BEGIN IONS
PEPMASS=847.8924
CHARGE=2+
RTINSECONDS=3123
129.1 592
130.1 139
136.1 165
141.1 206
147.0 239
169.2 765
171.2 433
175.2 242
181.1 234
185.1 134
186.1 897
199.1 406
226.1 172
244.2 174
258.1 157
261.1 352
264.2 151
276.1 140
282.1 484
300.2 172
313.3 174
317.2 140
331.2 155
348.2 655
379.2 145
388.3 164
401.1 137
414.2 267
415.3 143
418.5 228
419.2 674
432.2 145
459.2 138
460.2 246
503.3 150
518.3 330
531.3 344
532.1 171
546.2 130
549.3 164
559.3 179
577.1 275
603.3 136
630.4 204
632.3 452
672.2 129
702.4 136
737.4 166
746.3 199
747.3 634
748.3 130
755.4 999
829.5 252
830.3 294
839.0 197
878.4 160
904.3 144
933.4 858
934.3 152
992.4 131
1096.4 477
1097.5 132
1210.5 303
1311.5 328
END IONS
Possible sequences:
  GQPTTNYWDNVASNK, probability 99%
Elemental formula: C73H107N21O26; Calculated mass: 1693.7696 Da; Share of listed intensity explained: 49%; Cleavages seen: 12 of 14; Observed mass: 1693.770 Da
Peak labels: y1 147.0, y2 261.1, y3 348.2, y4 419.2, y5 518.3, y6 632.3, y7 747.3, y8 933.4, y9 1096.4, y10 1210.5, y11 1311.5, y13²⁺ 755.4, b2 186.1, y1-H2O 129.1, y3-NH3 331.2, y4-H2O 401.1, p-H2O²⁺ 839.0, immonium Y 136.1, y7 isotope 748.3, y8 isotope 934.3, y9 isotope 1097.5

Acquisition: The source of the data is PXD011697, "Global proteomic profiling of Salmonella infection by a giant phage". Organism(s): Salmonella phage SPN3US. The sample: material: cells; medium: M9CA medium with glucose. Enzymatic digestion was performed using trypsin. Spectra from Orbitrap Fusion Lumos. Low-resolution MS/MS; allow 0.5 m/z on fragment masses.